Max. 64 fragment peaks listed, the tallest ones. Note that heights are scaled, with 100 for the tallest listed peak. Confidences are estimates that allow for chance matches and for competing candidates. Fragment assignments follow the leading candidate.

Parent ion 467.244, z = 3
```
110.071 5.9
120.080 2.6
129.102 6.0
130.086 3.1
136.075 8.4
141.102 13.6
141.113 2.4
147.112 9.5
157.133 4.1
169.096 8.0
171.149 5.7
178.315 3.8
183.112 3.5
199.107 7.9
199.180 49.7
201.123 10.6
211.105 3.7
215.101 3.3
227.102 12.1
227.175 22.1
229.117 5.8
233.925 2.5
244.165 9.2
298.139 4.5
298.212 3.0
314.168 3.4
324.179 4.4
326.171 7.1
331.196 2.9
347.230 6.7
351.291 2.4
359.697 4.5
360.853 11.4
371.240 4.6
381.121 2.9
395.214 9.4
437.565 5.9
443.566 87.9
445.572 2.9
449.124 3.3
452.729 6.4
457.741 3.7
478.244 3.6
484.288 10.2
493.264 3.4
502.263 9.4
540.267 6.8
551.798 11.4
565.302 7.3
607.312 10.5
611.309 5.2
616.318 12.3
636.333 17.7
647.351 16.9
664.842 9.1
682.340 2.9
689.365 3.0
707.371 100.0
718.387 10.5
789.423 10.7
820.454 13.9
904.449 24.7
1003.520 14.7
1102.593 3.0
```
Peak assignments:
ion	m/z
imm H	110.071
y1-H2O	129.102
y1-NH3	130.086
imm Y	136.075
a2	141.102
y1	147.112
b2	169.096
b3	298.139
y5^2+	324.179
int. PEV	326.171
y3	347.230
y6^2+	359.697
y7^2+	395.214
y12^3+	443.566
y8^2+	452.729
y4	484.288
y9-H2O^2+	493.264
y9^2+	502.263
int. PEVVD	540.267
y10^2+	551.798
y11-H2O^2+	607.312
b6	611.309
y11^2+	616.318
y5	647.351
y12^2+	664.842
b7	682.340
y6	718.387
y7	789.423
y8	904.449
y9	1003.520
y10	1102.593
Peptide: APEVVDAAYHSLK, 99%
PTMs: none
Elemental formula: C63H98N16O20
Bond coverage: 11 of 12
Measured neutral mass: 1398.710 Da
Order not shown by the fragments: S11-L12

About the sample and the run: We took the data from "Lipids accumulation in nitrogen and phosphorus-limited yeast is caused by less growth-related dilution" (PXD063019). The study's record names Yarrowia lipolytica and Rhodotorula toruloides. Conditions of this sample: strain: IFO0880; material: cells; method: label-free data-dependent acquisition, Orbitrap Fusion Lumos. Proteolytic enzyme: trypsin. Fragmentation technique: HCD.